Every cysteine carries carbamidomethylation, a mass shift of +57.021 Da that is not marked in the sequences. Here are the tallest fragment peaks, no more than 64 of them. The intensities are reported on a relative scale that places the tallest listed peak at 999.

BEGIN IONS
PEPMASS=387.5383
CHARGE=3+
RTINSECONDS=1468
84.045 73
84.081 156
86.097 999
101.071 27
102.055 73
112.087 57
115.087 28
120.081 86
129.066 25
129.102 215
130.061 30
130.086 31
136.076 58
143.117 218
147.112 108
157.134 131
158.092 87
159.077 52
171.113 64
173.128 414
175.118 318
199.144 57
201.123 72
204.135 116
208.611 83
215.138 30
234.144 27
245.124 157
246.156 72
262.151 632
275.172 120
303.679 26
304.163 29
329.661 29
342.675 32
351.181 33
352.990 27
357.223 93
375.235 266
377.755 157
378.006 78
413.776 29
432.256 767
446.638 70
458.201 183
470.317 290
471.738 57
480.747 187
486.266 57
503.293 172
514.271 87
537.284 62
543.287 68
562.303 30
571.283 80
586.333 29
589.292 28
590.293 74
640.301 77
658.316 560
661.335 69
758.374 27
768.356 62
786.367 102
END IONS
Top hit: SLREGDAGLSR, very high
Modified residues: none
Elemental formula: C46H81N17O18
Calculated monoisotopic mass: 1159.5945 Da
Precursor error: -1.3 ppm
Explained intensity: 70%
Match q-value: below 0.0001
Residues whose order the peaks leave open: none
Assigned peaks: L/I immonium = 86.097 | y4 = 432.256 | y2 = 262.151 | b6 = 658.316 | a2 = 173.128 | y1 = 175.118 | y3 = 375.235 | internal-GL-CO = 143.117 | y9²⁺ = 480.747 | internal-REGD = 458.201 | y5 = 503.293 | y2-NH3 = 245.124 | b8 = 786.367 | b3 = 357.223 | y1-NH3 = 158.092 | b6-H2O = 640.301 | E immonium = 102.055 | E-H2O immonium = 84.045 | b2 = 201.123 | b5 = 543.287 | internal-GL = 171.113 | y10²⁺ = 537.284 | b8-H2O = 768.356 | y9-H2O²⁺ = 471.738 | R-NH3 immonium = 112.087 | b4 = 486.266 | b6²⁺ = 329.661 | internal-AG-CO = 101.071 | a8 = 758.374 | internal-AG = 129.066

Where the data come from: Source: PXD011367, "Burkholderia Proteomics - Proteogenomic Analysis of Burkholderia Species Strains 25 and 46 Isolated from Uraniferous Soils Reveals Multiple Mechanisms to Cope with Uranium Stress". Source organism: Burkholderia sp. H5.7(2011). Recorded for this sample: strain: SRS-46; genome: SAMN08567954; material: cells; treatment: untreated (no uranium); dose: 0 µM uranium; time: 1 day; medium: 4 M medium with 0.04% yeast extract. Proteins were digested with trypsin. The peptides were measured on Q Exactive.